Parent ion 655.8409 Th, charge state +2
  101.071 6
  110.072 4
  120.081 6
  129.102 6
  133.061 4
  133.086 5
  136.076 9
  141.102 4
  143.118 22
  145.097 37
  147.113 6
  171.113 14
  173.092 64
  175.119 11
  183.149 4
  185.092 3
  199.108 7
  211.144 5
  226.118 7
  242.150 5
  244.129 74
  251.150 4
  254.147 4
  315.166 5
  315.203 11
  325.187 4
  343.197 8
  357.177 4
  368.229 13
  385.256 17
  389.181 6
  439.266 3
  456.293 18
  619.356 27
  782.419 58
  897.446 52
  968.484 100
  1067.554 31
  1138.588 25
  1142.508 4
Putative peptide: TAAVADYYAPIR, confident
Modified residues: none
Monoisotopic mass: 1309.6667 Da
Precursor error: +0.5 ppm
Observed mass: 1309.667 Da
Order not shown by the fragments: T1-A2, P10-I11
Fragment matches: y1 +R at 175.119, y3 +PI at 385.256, y4 +A at 456.293, y5 +Y at 619.356, y6 +Y at 782.419, y7 +D at 897.446, y8 +A at 968.484, y9 +V at 1067.554, y10 +A at 1138.588, b2 +TA at 173.092, b3 +A at 244.129, b4 +V at 343.197, y3-NH3 at 368.229, y4-NH3 at 439.266, b3-H2O at 226.118, b4-H2O at 325.187, a2 at 145.097, a4 at 315.203, int AV-CO at 143.118, int AV at 171.113, int PI-CO at 183.149, int PI at 211.144, int AAV at 242.150, int AVAD at 357.177, immonium Y at 136.076

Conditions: Protease used: trypsin. The mass spectrometer used for acquisition was Q Exactive. Processing: isotope clusters collapsed and converted to charge 1; other peaks left as measured.